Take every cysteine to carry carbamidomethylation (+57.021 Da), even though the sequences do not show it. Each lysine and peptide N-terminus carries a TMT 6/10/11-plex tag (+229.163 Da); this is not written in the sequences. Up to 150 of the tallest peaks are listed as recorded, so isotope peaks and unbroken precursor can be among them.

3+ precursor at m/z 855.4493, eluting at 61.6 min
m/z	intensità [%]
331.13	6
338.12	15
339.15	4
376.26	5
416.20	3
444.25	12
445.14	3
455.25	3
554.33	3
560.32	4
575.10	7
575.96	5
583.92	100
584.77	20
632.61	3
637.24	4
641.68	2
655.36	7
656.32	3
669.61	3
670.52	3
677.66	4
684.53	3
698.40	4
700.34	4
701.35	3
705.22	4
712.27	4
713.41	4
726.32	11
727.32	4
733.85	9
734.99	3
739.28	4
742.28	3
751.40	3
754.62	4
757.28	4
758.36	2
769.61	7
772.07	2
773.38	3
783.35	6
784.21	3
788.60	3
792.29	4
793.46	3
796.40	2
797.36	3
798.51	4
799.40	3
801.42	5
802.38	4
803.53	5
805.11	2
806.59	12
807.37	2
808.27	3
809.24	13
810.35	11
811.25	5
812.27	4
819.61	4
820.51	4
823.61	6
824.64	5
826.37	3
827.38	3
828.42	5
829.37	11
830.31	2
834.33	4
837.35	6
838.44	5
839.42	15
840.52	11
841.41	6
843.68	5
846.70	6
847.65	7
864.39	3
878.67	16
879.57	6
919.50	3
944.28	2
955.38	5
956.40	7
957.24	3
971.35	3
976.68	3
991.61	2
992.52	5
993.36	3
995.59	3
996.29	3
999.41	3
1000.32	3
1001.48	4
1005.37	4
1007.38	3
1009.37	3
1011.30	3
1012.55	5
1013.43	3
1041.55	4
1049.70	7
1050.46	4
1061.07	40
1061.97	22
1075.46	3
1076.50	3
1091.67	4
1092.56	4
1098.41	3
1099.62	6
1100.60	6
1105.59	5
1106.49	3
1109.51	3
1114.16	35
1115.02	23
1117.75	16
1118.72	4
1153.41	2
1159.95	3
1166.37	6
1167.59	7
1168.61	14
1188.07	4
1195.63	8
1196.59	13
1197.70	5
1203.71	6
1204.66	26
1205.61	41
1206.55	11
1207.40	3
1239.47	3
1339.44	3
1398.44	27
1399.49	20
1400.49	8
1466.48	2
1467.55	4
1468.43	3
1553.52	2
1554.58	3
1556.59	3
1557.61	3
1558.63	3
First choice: TLPNAICVGAGDKPMNEYR
Match confidence: almost certain
Formula: C105[13C]8H184N28[15N]2O33S2; Error: -1.2 ppm; Matched intensity: 31%; Bonds covered: 11 of 18; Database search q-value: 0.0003; Residues whose order the peaks leave open: P3-N4, G9-D12, M15-E17, Y18-R19
Ions assigned:
b1 331.13
y2 338.12
a2 416.20
b2 444.25
b2 M+1 445.14
y7^2 583.92
b4 655.36
b4 M+1 656.32
y5 712.27
b5 726.32
b5 M+1 727.32
y11^2 733.85
y6 809.24
b6 839.42
b13^2 878.67
b7 999.41
y17^2 1061.07
b17^2 1114.16
y18^2 1117.75

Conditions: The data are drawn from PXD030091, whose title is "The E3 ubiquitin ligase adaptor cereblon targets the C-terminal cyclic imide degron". Organisms in this study: Homo sapiens and Bos taurus. Proteins were subjected to digestion with trypsin. Precursors were fragmented using CID; instrument: Orbitrap Fusion Lumos. Fragment masses are of low resolution, good to about 0.5 m/z.